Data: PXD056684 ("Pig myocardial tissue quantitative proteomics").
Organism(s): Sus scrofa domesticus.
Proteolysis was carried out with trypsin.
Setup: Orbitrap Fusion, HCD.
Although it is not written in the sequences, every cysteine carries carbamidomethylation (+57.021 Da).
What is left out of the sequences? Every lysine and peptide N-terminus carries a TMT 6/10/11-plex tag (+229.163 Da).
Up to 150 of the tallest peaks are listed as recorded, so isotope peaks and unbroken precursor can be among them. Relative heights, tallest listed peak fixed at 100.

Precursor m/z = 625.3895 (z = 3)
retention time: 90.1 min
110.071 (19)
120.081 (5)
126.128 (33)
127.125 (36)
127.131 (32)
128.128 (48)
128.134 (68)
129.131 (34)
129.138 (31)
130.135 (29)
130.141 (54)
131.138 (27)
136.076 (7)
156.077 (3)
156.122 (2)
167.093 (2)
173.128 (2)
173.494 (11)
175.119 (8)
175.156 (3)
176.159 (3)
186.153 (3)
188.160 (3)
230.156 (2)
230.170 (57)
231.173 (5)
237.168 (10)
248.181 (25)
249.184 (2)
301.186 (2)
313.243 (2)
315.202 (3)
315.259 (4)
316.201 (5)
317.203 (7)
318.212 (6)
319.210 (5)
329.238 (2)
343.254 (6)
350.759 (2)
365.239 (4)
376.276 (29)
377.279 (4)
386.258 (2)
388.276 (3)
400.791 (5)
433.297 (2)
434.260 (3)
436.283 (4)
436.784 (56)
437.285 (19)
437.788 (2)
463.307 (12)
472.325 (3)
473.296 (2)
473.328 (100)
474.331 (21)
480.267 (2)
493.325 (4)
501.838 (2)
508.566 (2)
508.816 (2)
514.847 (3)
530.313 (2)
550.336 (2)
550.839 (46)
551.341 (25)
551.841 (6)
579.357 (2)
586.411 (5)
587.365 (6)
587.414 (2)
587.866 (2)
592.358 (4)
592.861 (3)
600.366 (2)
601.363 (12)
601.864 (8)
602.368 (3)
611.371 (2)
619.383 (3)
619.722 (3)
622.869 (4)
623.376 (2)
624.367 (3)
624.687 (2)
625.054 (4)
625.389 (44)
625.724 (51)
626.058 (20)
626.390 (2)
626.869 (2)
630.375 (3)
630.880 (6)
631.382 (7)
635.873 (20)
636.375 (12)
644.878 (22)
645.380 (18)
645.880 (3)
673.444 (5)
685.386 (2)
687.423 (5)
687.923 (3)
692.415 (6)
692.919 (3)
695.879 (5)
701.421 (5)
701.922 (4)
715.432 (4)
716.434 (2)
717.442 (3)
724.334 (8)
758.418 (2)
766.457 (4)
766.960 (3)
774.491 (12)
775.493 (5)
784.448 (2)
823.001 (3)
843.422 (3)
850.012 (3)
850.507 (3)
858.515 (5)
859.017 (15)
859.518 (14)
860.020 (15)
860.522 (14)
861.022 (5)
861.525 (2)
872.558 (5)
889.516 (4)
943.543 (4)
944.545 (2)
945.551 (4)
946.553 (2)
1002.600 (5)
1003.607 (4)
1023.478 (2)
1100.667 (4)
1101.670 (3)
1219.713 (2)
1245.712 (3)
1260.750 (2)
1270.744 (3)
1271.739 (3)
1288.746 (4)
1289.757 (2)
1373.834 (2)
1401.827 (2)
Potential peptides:
#1 IKGDLDTSIPK (prob. 99%)
Error: -1.4 ppm
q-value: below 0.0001
Measured neutral mass: 1873.147 Da
Assignments:
- y2, 473.328
- reporter, 128.134
- whole tag, 230.170
- b4++, 436.784
- reporter, 130.141
- precursor+++ isotope, 625.724
- reporter, 128.128
- b6++, 550.839
- precursor+++, 625.389
- reporter, 127.125
- reporter, 129.131
- reporter, 126.128
- reporter, 127.131
- reporter, 129.138
- y1, 376.276
- reporter, 130.135
- reporter, 131.138
- b6++ isotope, 551.341
- b8++, 644.878
- y2 isotope, 474.331
- precursor+++ 2nd isotope, 626.058
- b8-H2O++, 635.873
- b4++ isotope, 437.285
- b8++ isotope, 645.380
- y5, 774.491
- b8-H2O++ isotope, 636.375
- b7++, 601.363
- y2++, 237.168
- b7++ isotope, 601.864
- b6++ 2nd isotope, 551.841
- b9-H2O++, 692.415
- b1, 343.254
- b9++, 701.421
- y7, 1002.600
- whole tag isotope, 231.173
- y4, 673.444
- y5 isotope, 775.493
- y3, 586.411
- b4, 872.558
- b5++, 493.325
- a1, 315.259
- y10++, 766.457
- b8, 1288.746
- b9++ isotope, 701.922
- y6, 889.516
- b7-H2O++, 592.358
- b6, 1100.667
- y7 isotope, 1003.607
- y1 isotope, 377.279
- b9-H2O++ isotope, 692.919
- b6 isotope, 1101.670
- y10++ isotope, 766.960
- b7++ 2nd isotope, 602.368
- precursor-H2O+++, 619.383
- precursor-H2O+++ isotope, 619.722
- b8-H2O, 1270.744
- b8++ 2nd isotope, 645.880
- b8-H2O isotope, 1271.739
- b7-H2O++ isotope, 592.861
- precursor+++ 3rd isotope, 626.390
- a9, 1373.834
- b8 isotope, 1289.757
- b2++, 350.759
- internal-KGD, 530.313
- b4++ 2nd isotope, 437.788
- b9, 1401.827
- y3 isotope, 587.414
- a8, 1260.750